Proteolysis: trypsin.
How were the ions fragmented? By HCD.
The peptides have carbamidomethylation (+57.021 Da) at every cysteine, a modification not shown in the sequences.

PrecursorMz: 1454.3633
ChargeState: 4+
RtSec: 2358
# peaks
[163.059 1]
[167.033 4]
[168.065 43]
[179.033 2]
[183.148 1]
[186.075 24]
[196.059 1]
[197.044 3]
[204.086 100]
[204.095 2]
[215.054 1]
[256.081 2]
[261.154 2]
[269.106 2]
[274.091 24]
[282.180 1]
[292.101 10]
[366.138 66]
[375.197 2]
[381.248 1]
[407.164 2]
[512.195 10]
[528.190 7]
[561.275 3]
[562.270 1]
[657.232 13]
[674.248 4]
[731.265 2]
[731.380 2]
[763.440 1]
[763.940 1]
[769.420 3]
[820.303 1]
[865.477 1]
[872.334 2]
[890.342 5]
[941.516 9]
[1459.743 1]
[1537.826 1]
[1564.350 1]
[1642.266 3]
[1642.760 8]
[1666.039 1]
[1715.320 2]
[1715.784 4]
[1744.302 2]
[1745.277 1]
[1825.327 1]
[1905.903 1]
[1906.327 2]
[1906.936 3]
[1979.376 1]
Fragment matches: no ion series assigned
Possible sequences: unidentified